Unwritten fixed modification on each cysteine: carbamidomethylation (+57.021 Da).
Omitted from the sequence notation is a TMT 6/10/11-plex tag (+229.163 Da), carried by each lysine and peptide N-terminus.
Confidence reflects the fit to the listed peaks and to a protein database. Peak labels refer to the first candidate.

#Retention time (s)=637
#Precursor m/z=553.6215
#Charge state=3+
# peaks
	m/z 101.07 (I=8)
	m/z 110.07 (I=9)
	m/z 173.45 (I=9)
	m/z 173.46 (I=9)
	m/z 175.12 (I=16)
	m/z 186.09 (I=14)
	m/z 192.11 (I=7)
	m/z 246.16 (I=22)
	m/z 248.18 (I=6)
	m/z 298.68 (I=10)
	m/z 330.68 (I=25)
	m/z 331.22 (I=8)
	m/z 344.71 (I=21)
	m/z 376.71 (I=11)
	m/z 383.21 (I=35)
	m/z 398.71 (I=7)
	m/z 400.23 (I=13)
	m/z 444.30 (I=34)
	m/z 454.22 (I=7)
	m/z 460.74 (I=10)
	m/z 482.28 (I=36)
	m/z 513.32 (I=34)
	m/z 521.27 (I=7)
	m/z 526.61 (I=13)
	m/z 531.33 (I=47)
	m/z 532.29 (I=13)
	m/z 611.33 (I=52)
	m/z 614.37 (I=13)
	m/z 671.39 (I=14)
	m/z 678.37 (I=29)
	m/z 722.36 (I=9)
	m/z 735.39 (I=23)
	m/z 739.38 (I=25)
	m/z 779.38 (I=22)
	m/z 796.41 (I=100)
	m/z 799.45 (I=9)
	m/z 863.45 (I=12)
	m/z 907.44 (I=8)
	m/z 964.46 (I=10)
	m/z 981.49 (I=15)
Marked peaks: immonium Q (101.07), immonium H (110.07), y1 (175.12), int. GQ (186.09), y3²⁺ (192.11), y2 (246.16), b1 (331.22), y3 (383.21), y7²⁺ (398.71), b2 (444.30), y8-NH3²⁺ (454.22), y4 (482.28), b3-H2O (513.32), b3 (531.33), parent-CH4SO³⁺ (532.29), y5 (611.33), b4-CH4SO (614.37), b5-CH4SO (671.39), b4 (678.37), y6-NH3 (722.36), b5 (735.39), y6 (739.38), y7-NH3 (779.38), y7 (796.41), b6-CH4SO (799.45), b6 (863.45), y8-NH3 (907.44), y9-NH3 (964.46), y9 (981.49)
Suggested sequence: TISM(ox)GQGQEVHAR (99%)
Mods: oxidation on M4; Chemical formula: C65[13C]4H116N21[15N]O23S; Precursor error: +1.1 ppm; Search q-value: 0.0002

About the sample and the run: The analysed material came from Homo sapiens. The sample: material: sperm from semen; clinical group: normal. Peptides were produced with trypsin as the protease. For these measurements the instrument was Orbitrap Fusion and fragmentation was done by HCD.